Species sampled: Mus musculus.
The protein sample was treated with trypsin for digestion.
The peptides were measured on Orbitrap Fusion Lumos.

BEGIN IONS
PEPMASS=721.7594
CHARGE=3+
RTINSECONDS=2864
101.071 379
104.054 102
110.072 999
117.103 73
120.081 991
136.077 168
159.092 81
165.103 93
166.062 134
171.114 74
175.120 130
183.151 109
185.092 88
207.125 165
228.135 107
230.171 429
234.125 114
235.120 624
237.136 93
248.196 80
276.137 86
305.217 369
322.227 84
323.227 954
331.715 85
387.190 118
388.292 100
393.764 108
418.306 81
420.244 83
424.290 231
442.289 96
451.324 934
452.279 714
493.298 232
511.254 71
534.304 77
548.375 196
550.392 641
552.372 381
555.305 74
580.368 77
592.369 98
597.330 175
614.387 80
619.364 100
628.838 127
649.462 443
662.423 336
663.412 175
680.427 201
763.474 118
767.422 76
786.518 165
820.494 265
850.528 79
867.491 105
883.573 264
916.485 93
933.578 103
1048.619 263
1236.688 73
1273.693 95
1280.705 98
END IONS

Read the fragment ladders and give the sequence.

Taking the precursor at m/z 721.7594 with its charge of 3+, we get a neutral mass of 2162.256 Da.

y ladder, starting at 19.018 for water plus a proton, read from the C-terminus:
y1 451.324: +432.306 = K(+304.21)
y2 550.392: +99.068 = V
y3 649.462: +99.070 = V
y4 786.518: +137.056 = H
y5 883.573: +97.055 = P
Step from the last y ion to MH+: 1279.69 = a gap that this step does not resolve

b ladder (N-terminus first), start = proton (1.007):
b1 452.279: +451.272 = F with the terminal +304.21
b3 662.423: +210.144 = a mass that would fit L/I + P
b4 763.474: +101.051 = T
b5 820.494: +57.020 = G
b6 933.578: +113.084 = L/I
b7 1048.619: +115.041 = D
b9 1280.705: +232.086 = a mass that would fit M + T

Sequence with mass gaps: [TMTpro]-F(210.144 Da)TGLD(232.086 Da)PHVVK[TMTpro]. I and L are not distinguished.

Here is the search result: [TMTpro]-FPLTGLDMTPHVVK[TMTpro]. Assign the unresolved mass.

Gap 210.144 -> PL (210.137)
Gap 232.086 -> MT (232.088)
Its calculated mass is 2162.242 Da, and the precursor gives 2162.256.

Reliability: 0.99
What each peak is: H immonium = 110.072 | F immonium = 120.081 | y1 = 451.324 | b1 = 452.279 | y2 = 550.392 | PH internal = 235.120 | y3 = 649.462 | cleaved tag = 305.217 | b3 = 662.423 | b5 = 820.494 | y5 = 883.573 | b7 = 1048.619 | a1 = 424.290 | PLTGLD internal = 597.330 | PH-CO internal = 207.125 | y4 = 786.518 | TGLD internal = 387.190 | b4 = 763.474 | y4++ = 393.764 | b6 = 933.578 | M immonium = 104.054 | b9 = 1280.705 | y5++ = 442.289 | HV internal = 237.136 | GL internal = 171.114